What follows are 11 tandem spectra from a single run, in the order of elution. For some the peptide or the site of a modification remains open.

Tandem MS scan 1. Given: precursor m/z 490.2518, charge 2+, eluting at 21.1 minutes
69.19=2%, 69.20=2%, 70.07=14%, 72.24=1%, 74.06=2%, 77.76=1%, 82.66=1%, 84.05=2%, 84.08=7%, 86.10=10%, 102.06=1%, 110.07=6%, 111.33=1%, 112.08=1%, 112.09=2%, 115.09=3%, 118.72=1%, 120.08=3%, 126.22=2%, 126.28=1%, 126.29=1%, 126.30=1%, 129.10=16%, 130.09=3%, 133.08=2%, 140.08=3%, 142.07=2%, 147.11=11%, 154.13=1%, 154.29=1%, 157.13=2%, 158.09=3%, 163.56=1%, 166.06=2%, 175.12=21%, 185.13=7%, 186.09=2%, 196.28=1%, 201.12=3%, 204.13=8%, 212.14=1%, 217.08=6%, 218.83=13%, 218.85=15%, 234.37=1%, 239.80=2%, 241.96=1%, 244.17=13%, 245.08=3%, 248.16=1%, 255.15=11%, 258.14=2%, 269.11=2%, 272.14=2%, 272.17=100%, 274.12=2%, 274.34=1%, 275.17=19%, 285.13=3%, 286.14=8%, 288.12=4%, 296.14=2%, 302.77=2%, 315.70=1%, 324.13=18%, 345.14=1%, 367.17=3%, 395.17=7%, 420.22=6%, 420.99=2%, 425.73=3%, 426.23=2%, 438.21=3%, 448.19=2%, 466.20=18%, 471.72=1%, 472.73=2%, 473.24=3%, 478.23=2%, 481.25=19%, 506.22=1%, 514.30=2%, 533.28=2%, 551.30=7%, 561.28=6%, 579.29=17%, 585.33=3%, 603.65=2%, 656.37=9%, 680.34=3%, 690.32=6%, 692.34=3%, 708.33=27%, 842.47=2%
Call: EH(cam)AALEPR
Confidence: 65%
Peak annotations:
70.07	imm(P)
84.05	imm(E-H2O)
86.10	imm(L/I)
102.06	a1
110.07	imm(H)
112.09	imm(R-NH3)
157.13	int(AL-CO)
158.09	y1-NH3
175.12	y1
185.13	int(AL)
255.15	y2-NH3
272.17	y2
296.14	a2
324.13	b2
367.17	a3
395.17	b3
425.73	y7++
438.21	a4
448.19	b4-H2O
466.20	b4
481.25	parent-H2O++
514.30	y4
551.30	a5
561.28	b5-H2O
579.29	b5
585.33	y5
656.37	y6
680.34	a6
690.32	b6-H2O
708.33	b6

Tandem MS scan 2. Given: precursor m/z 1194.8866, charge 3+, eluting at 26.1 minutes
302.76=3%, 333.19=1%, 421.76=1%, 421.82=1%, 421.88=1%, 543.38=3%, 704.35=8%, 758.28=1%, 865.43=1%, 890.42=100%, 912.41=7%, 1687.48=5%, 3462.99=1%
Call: FRC(cam)PESLFQPSFLGMESC(cam)GIHETVYNSIM(ox)K selected as M+2
Confidence: 35%
Alternatives: FRC(cam)PESLFQPSFLGM(ox)ESC(cam)GIHETVYNSIMK selected as M+2, probability 20%
The peaks do not settle the modification site.
Peak annotations (first sequence):
704.35	y12++
890.42	b7

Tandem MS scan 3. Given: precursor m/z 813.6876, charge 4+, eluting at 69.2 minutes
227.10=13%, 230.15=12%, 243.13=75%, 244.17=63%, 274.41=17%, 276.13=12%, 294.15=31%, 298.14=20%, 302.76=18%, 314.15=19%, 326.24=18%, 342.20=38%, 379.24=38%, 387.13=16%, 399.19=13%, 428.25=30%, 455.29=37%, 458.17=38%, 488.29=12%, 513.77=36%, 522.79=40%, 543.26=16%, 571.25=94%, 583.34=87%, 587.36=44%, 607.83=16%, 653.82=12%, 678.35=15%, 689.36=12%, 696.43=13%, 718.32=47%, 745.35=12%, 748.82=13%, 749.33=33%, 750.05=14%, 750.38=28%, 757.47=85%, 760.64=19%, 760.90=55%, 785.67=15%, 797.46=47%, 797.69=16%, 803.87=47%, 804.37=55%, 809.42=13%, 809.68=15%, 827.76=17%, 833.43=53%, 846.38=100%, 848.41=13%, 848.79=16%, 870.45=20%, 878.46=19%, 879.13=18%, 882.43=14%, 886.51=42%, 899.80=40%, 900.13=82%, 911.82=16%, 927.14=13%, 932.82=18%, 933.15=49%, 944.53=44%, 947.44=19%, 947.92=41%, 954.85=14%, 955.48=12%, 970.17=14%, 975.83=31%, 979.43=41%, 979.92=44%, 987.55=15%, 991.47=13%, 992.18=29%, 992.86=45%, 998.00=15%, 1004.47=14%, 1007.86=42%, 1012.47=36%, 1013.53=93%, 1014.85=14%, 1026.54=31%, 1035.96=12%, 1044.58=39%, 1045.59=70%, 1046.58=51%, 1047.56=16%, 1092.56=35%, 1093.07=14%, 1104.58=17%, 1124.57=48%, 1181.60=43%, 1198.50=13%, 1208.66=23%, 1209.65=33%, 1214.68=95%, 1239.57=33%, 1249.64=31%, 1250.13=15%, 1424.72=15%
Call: LVLEVAQHLGENTVRTIAM(ox)DGTEGLVRGQK selected as M+1
Confidence: 95%
Modifications: oxidation on M19; Molecular formula: C138H236N42O46S; Bond coverage: 14 of 29
Peak annotations:
326.24	b3
342.20	int(VLE)
379.24	y7++
455.29	b4
488.29	y4
522.79	y10++
587.36	y5
653.82	y12++
750.05	y21+++
750.38	y21+++ iso1
757.47	y7
833.43	y23+++
886.51	y8
899.80	y25+++
900.13	y25+++ iso1
932.82	y26+++
933.15	y26+++ iso1
975.83	y27+++
987.55	y9
992.86	b28+++
1013.53	y28+++
1044.58	y10
1045.59	y10 iso1
1124.57	y21++
1249.64	y23++

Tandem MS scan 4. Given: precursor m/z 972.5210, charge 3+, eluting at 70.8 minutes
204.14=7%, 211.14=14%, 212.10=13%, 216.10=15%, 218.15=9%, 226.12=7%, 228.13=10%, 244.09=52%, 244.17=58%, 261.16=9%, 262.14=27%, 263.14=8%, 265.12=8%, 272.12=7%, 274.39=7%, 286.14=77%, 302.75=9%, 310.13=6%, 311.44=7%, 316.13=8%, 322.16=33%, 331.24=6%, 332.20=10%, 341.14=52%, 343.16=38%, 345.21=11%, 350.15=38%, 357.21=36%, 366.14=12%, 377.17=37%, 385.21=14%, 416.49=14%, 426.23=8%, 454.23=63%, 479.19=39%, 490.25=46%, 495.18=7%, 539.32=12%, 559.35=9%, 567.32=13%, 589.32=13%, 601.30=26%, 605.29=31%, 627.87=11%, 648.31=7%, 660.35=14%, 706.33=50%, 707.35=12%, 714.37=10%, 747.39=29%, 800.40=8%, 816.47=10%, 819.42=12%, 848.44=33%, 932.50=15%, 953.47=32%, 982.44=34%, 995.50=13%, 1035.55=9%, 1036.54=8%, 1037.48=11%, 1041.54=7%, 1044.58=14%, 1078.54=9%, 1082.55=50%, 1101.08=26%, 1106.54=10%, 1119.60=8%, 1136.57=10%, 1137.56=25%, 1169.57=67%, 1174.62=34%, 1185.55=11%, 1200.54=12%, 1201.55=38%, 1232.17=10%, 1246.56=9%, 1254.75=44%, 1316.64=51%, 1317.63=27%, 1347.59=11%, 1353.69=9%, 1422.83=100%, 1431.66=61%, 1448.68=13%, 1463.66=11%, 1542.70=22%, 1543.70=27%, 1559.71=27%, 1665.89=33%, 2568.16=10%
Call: LPNEIFMQGNGYKPAPLDLSAVTLTPK selected as M+1
Confidence: 99%
Modifications: none; Molecular formula: C133H212N32O39S; Bond coverage: 13 of 26; Protein's organism: Drosophila melanogaster
Peak annotations:
211.14	b2
244.17	y2
341.14	int(PNE)
345.21	y3
426.23	a4
454.23	b4
539.32	a5
559.35	y5
567.32	b5
601.30	int(PNEIF)
627.87	y12++
714.37	b6
816.47	y8
1035.55	y20++
1041.54	b19-NH3++
1044.58	y10
1101.08	y21++
1174.62	y22++
1201.55	b11
1254.75	y12
1347.59	b12-NH3
1422.83	y14

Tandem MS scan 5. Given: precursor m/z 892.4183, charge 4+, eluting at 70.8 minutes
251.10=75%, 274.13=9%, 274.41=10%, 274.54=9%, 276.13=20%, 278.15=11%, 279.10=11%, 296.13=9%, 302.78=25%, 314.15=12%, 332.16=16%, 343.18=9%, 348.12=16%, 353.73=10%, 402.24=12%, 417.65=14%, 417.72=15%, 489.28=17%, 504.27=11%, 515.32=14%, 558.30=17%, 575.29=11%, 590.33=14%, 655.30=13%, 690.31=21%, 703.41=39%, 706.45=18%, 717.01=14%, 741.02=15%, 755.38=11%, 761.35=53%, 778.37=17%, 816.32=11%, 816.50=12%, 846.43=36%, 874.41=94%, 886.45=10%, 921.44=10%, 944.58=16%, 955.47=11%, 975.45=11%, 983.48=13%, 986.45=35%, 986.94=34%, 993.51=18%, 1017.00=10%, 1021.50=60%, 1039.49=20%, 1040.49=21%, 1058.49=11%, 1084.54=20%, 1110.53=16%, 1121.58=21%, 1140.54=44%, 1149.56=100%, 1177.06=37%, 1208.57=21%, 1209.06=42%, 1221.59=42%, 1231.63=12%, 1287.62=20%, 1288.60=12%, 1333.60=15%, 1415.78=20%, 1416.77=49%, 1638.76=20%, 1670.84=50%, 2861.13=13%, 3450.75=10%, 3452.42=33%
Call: FRC(cam)PEALFQPSFLGM(ox)ESC(cam)GIHETVYNSIMK selected as M+2
Confidence: 90%
Modifications: carbamidomethylation on C3, oxidation on M15 and carbamidomethylation on C18; Molecular formula: C157H238N40O47S4; Bond coverage: 12 of 29; Protein's organism: Drosophila melanogaster
Peak annotations:
278.15	y2
314.15	int(PSF-H2O)
332.16	int(PSF)
558.30	int(PEALF)
575.29	b9++
690.31	b5
755.38	y6
761.35	b6
846.43	a7
874.41	b7
955.47	y8
986.45	y17++
993.51	a8
1021.50	b8
1084.54	y9
1149.56	b9
1208.57	y21++
1209.06	y21++ iso1
1221.59	y10
1638.76	y14

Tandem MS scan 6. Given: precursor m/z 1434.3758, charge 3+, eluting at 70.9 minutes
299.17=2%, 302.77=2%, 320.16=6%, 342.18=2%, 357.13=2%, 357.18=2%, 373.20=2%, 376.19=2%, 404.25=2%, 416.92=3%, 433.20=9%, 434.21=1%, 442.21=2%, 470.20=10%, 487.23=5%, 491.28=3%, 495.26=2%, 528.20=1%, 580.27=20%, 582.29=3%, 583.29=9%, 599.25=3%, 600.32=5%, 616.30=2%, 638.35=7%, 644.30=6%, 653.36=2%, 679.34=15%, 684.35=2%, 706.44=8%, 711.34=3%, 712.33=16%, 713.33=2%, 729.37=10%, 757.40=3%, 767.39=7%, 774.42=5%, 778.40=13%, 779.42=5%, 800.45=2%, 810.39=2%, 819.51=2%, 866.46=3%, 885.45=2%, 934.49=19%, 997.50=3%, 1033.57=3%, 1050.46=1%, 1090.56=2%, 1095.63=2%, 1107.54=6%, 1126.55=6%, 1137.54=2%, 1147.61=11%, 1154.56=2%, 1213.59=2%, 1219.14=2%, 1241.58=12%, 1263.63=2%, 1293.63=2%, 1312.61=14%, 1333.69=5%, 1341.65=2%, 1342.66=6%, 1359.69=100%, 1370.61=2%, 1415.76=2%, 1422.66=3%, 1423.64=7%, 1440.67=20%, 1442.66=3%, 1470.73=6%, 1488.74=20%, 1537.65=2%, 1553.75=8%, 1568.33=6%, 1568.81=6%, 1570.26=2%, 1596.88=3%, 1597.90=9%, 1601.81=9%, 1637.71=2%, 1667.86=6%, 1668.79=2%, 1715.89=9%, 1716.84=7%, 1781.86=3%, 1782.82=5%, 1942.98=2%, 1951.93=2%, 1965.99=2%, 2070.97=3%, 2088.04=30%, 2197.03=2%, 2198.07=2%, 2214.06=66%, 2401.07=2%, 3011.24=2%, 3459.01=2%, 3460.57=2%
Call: VYGLNNIQADEM(ox)VEFSSGLKGMALNLEPDNVGVVVFGNDK selected as M+2
Confidence: 80%
Peak annotations:
299.17	int(ALN)
320.16	b3
342.18	int(LNN)
357.18	int(NLE)
376.19	y3
433.20	y4
580.27	y5
582.29	int(PDNVGV)
583.29	int(PDNVGV) iso1
644.30	b6-NH3
679.34	y6
757.40	b7-NH3
774.42	b7
778.40	y7
885.45	b8-NH3
934.49	y9
1033.57	y10
1126.55	b21-NH3++
1147.61	y11
1342.66	y13-NH3
1359.69	y13
1470.73	b27++
1488.74	y14
1601.81	y15
1715.89	y16
2088.04	y20

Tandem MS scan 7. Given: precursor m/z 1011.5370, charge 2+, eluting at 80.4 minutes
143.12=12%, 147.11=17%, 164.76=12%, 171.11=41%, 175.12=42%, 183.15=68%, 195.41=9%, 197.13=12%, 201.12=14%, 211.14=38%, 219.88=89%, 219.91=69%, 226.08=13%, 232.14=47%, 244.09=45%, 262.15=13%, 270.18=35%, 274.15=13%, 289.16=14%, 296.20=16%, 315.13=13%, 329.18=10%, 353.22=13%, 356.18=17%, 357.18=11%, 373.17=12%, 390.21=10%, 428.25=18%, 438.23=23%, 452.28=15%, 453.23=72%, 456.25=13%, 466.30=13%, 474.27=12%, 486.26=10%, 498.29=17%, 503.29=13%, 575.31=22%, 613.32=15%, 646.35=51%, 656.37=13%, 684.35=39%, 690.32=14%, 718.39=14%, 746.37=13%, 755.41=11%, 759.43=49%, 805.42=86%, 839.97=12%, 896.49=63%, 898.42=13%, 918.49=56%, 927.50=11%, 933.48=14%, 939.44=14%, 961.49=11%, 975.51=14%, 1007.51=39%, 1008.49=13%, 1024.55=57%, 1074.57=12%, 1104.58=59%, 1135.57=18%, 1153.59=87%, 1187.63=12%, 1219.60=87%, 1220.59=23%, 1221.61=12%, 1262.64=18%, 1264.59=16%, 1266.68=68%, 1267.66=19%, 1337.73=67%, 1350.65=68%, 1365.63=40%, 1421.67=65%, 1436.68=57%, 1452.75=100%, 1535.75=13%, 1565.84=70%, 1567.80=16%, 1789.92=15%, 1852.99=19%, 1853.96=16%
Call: APSSLLDALEQHLATLEGR selected as M+1
Confidence: 99%
Modifications: none; Molecular formula: C87H145N25O30; Bond coverage: 16 of 18
Peak annotations:
175.12	y1
232.14	y2
428.25	a5
438.23	b5-H2O
456.25	b5
474.27	y4
498.29	int(PSSLL)
575.31	y5
613.32	int(PSSLLD)
646.35	y6
684.35	b7
755.41	b8
759.43	y7
839.97	y15++
896.49	y8
918.49	y17-NH3++
975.51	y18++
1007.51	y9-NH3
1024.55	y9
1135.57	y10-H2O
1153.59	y10
1262.64	b12
1266.68	y11
1337.73	y12
1452.75	y13
1565.84	y14
1789.92	b17
1852.99	y17

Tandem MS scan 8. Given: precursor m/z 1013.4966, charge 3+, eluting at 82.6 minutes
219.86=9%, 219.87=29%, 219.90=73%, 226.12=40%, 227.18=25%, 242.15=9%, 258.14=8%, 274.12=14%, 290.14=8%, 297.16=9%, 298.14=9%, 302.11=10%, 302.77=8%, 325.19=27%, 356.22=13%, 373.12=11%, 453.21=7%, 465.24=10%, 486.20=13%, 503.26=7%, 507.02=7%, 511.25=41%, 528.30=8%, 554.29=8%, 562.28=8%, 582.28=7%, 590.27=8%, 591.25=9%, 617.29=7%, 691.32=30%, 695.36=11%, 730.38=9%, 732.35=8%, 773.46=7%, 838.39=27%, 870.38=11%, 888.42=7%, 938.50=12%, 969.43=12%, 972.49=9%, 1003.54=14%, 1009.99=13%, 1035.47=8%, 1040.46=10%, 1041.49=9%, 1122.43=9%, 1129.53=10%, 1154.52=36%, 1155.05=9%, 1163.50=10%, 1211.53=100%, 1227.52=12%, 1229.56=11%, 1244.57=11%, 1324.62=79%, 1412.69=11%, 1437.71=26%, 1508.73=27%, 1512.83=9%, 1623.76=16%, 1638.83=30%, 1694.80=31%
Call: LLEM(ox)NLMSAPQVADAILGNAMFTHYDR selected as M+1
Confidence: 95%
Modifications: oxidation on M4; Molecular formula: C132H209N35O41S3; Bond coverage: 20 of 26; Protein's organism: Drosophila melanogaster
Peak annotations:
226.12	int(PQ)
227.18	b2
290.14	y2
297.16	int(APQ)
325.19	int(PQV)
356.22	b3
453.21	y3
503.26	b4
511.25	int(PQVAD)
590.27	y4
617.29	b5
691.32	y5
730.38	b6
838.39	y6
888.42	y16-H2O++
969.43	y7
1009.99	y18++
1040.46	y8
1154.52	y9
1211.53	y10
1324.62	y11
1437.71	y12
1508.73	y13
1623.76	y14
1694.80	y15

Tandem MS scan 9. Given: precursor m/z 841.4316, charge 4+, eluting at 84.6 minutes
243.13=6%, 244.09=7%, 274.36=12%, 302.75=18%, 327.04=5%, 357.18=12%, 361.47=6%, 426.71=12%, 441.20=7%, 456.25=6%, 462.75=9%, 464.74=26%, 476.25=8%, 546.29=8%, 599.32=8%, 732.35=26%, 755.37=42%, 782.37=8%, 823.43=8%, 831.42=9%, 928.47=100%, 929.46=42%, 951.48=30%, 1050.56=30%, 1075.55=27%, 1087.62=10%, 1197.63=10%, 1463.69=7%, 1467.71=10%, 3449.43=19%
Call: SAIRDPDPVVFLENELVYGTAFPVADNVADK selected as M+1
Confidence: 85%
Modifications: none; Molecular formula: C152H233N37O49; Bond coverage: 11 of 30; Protein's organism: Drosophila melanogaster
Peak annotations:
243.13	int(LE)
244.09	int(EN)
357.18	int(LEN)
426.71	b8++
456.25	int(NELV)
464.74	y9++
476.25	b9++
546.29	y5
599.32	b11++
732.35	y7
755.37	b7
831.42	y8
928.47	y9
951.48	b9
1050.56	b10
1075.55	y10
1197.63	b11
1467.71	y14

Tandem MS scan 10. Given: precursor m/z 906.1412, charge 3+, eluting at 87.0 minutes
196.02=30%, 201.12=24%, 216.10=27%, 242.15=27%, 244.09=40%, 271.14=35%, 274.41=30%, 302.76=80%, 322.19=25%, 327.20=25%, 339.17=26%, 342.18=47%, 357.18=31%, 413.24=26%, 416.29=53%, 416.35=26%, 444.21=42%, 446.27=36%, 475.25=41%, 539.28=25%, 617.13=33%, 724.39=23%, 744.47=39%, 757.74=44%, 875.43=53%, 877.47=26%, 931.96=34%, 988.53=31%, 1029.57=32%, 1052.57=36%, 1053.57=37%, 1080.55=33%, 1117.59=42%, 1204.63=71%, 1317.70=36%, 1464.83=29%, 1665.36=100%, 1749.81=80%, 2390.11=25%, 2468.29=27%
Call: SLQDIIAILGMDELSEEDK(cam)LTVAR
Confidence: 40%
Peak annotations:
201.12	b2
357.18	int(LQD)
413.24	int(DIIA)
444.21	b4
446.27	y4
539.28	b5-H2O
724.39	b7-NH3
744.47	y6
875.43	y15++
931.96	y16++
988.53	y8
1080.55	y19++
1117.59	y9
1204.63	y10
1317.70	y11
1749.81	y15

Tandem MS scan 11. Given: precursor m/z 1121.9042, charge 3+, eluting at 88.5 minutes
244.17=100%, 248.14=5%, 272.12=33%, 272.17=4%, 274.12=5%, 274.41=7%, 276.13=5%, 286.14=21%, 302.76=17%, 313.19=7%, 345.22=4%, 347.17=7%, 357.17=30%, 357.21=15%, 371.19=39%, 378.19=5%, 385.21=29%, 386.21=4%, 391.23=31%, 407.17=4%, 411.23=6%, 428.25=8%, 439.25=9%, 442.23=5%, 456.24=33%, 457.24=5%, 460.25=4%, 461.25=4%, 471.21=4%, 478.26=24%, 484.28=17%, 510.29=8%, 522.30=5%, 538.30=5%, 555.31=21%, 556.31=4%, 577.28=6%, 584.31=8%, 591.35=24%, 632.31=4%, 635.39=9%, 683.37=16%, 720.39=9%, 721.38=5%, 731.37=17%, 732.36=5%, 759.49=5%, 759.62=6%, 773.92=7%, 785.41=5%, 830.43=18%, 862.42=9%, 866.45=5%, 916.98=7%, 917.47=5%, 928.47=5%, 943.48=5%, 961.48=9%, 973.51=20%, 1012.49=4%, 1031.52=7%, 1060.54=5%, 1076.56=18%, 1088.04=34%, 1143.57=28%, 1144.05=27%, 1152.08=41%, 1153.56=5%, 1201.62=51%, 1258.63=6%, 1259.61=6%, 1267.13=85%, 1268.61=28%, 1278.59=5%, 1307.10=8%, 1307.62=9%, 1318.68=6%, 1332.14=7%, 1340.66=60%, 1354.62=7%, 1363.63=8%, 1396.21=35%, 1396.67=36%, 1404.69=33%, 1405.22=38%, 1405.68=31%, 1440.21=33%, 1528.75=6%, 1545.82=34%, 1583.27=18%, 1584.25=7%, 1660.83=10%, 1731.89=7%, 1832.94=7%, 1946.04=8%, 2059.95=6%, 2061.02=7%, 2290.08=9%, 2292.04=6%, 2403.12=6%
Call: VVGDLAQFMVQNDLTADQVLERAEELSFPK selected as M+1
Confidence: 99%
Modifications: none; Molecular formula: C148H236N38O49S; Bond coverage: 21 of 29
Peak annotations:
244.17	y2
248.14	int(QF-CO)
272.12	int(VGD)
276.13	int(QF)
286.14	int(GDL)
313.19	int(LAQ)
347.17	int(AQF)
371.19	b4
378.19	int(FMV)
385.21	int(VGDL)
391.23	y3
407.17	int(QFM)
460.25	y4-H2O
478.26	y4
484.28	b5
555.31	b6
591.35	y5
683.37	b7
720.39	y6
830.43	b8
866.45	y15++
916.98	y16++
943.48	b9-H2O
961.48	b9
973.51	y17++
1060.54	b10
1076.56	y9
1088.04	y19++
1143.57	y20-NH3++
1152.08	y20++
1201.62	y21++
1258.63	y22-NH3++
1267.13	y22++
1318.68	y11
1332.14	y23-NH3++
1340.66	y23++
1404.69	y24++
1440.21	y25++
1545.82	y13
1660.83	y14
1731.89	y15
1832.94	y16
1946.04	y17
2061.02	y18

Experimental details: In terms of species, the sample is from Drosophila melanogaster. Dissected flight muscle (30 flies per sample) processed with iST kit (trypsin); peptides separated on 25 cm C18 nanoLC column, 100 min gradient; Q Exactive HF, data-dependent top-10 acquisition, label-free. Conditions of this sample: material: flight muscle. The proteins underwent trypsin digestion. MS/MS on Q Exactive HF, fragmentation by HCD.